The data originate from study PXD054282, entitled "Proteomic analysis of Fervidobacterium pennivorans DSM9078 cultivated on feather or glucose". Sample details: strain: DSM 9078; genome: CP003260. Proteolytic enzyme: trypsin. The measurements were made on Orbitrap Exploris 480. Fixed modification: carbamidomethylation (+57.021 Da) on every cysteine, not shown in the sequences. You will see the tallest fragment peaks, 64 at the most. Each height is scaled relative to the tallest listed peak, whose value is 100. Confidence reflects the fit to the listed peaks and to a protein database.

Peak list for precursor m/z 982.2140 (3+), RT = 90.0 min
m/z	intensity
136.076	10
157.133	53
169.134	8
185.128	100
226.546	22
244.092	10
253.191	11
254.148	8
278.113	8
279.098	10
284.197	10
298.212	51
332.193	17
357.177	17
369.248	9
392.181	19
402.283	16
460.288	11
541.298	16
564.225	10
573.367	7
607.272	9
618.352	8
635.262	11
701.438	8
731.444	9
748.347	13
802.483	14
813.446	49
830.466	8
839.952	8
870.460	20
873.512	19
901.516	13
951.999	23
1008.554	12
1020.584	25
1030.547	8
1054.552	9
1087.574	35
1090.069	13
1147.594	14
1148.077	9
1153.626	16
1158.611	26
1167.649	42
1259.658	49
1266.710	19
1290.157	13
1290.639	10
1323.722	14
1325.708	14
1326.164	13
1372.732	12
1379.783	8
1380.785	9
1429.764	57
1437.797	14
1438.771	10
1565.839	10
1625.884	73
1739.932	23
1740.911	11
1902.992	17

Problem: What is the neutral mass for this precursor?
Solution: Subtract 1.00728 from the m/z and multiply the result by 3: 2943.620 Da.

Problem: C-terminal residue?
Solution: It is lysine (K).

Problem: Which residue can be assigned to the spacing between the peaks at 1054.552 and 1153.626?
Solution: Gap of 99.074 observed, consistent with residue mass 99.068 for valine (V).

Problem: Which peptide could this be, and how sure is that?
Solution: LAVANENDKVVLIQNGVFFAALTDVRK [99%]

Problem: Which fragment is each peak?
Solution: 402.283 -> y3, 618.352 -> y5, 731.444 -> y6, 802.483 -> y7, 873.512 -> y8, 1020.584 -> y9, 1167.649 -> y10, 1323.722 -> y12, 1437.797 -> y13, 1565.839 -> y14, 185.128 -> b2, 284.197 -> b3, 1054.552 -> b10, 1153.626 -> b11, 1266.710 -> b12, 1379.783 -> b13, 839.952 -> b16++, 157.133 -> a2, 1380.785 -> b13 isotope

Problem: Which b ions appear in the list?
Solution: b2, b3, b10, b11, b12, b13 and b16.